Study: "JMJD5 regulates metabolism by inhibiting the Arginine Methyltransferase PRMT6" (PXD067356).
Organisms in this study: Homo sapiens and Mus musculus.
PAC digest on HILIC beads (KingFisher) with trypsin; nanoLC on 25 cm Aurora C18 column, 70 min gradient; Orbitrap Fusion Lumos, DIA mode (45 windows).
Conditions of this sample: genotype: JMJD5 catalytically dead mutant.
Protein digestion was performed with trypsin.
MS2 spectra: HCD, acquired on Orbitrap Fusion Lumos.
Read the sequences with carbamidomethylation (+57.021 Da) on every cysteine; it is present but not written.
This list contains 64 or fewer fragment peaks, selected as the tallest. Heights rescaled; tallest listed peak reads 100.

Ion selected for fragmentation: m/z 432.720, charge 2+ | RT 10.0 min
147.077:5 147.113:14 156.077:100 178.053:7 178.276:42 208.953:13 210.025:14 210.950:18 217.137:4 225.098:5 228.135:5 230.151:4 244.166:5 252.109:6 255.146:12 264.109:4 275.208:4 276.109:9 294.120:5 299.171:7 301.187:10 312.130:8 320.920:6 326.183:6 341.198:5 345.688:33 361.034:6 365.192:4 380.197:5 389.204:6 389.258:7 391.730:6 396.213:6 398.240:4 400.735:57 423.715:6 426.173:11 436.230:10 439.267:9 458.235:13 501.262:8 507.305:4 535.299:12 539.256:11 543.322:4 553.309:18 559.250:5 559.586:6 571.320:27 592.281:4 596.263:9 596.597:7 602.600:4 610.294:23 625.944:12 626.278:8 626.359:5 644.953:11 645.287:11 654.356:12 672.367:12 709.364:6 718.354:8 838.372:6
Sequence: SSHNLAVH
P(correct): 0.99
PTMs: none | Termini: one end was not made by the enzyme
Peak annotations:
147.077 5 a2
147.113 14 unknown
156.077 100 y1
178.053 7 unknown
178.276 42 unknown
208.953 13 unknown
210.025 14 unknown
210.950 18 unknown
217.137 4 unknown
225.098 5 unknown
228.135 5 unknown
230.151 4 unknown
244.166 5 unknown
252.109 6 unknown
255.146 12 y2
264.109 4 unknown
275.208 4 unknown
276.109 9 unknown
294.120 5 b3-H2O
299.171 7 internal-NLA
301.187 10 unknown
312.130 8 b3
320.920 6 unknown
326.183 6 y3
341.198 5 unknown
345.688 33 y6(2+)
361.034 6 unknown
365.192 4 internal-HNL
380.197 5 y7-H2O(2+)
389.204 6 y7(2+)
389.258 7 unknown
391.730 6 unknown
396.213 6 unknown
398.240 4 internal-NLAV
400.735 57 unknown
423.715 6 p-H2O(2+)
426.173 11 b4
436.230 10 internal-HNLA
439.267 9 y4
458.235 13 unknown
501.262 8 unknown
507.305 4 unknown
535.299 12 unknown
539.256 11 b5
543.322 4 unknown
553.309 18 y5
559.250 5 unknown
559.586 6 unknown
571.320 27 unknown
592.281 4 b6-H2O
596.263 9 unknown
596.597 7 unknown
602.600 4 unknown
610.294 23 b6
625.944 12 unknown
626.278 8 unknown
626.359 5 unknown
644.953 11 unknown
645.287 11 unknown
654.356 12 unknown
672.367 12 unknown
709.364 6 b7
718.354 8 unknown
838.372 6 unknown